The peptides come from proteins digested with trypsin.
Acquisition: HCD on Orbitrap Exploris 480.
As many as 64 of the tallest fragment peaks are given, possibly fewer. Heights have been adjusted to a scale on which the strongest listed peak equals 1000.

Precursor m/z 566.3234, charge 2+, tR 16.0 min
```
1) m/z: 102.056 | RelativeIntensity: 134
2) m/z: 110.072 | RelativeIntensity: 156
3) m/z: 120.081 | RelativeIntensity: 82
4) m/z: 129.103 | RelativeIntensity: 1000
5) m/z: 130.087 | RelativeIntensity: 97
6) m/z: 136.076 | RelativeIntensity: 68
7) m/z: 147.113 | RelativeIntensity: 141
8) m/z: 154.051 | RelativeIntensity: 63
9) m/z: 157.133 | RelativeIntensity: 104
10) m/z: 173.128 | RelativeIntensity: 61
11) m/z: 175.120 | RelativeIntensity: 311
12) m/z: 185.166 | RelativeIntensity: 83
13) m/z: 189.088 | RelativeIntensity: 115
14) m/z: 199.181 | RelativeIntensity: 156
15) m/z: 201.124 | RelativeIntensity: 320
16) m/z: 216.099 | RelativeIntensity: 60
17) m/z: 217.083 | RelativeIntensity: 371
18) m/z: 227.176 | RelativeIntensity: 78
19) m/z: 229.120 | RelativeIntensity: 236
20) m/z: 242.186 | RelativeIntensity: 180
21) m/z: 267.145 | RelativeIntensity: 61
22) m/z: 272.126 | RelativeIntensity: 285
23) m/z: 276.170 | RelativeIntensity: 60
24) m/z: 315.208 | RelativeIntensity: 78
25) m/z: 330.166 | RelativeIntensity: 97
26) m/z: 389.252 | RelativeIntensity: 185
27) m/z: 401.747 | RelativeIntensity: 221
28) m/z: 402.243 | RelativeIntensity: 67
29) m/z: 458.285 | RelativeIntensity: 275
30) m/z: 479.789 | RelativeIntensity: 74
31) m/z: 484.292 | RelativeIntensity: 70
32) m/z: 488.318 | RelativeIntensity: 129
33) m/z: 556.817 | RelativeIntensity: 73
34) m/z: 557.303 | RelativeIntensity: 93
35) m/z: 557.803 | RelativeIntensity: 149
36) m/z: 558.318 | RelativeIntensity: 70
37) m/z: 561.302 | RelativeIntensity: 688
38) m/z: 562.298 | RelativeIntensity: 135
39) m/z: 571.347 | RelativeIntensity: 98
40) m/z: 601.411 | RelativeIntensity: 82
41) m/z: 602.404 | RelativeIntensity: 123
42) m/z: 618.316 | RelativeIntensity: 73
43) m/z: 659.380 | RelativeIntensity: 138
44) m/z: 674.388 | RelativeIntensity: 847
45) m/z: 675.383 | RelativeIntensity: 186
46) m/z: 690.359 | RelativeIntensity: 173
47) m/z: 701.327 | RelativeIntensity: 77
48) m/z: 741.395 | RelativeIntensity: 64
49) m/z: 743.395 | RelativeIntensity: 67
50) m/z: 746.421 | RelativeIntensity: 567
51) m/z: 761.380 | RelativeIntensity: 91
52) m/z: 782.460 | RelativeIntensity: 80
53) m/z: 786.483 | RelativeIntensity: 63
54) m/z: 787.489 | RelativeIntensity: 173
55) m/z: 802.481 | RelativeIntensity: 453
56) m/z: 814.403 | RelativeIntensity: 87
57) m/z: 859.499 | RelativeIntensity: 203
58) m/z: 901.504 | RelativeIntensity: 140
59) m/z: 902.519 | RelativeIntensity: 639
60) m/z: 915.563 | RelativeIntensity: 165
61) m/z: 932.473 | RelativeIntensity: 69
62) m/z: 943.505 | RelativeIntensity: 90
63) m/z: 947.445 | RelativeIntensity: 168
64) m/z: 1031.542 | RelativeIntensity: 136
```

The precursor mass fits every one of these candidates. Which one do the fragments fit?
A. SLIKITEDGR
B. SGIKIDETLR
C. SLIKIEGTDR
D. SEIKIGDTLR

Candidate D. Counting the matched b and y ions gives 2 for A, 3 for B, 2 for C and 12 for D.

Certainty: 99%
Fragment ions: imm(E) (102.06); y1 (175.12); a2 (189.09); b2 (217.08); b3 (330.17); y3 (389.25); y7++ (401.75); y8++ (458.29); prec-NH3++ (557.80); y5 (561.30); b5 (571.35); y6 (674.39); b7 (743.40); y7 (802.48); y8 (915.56)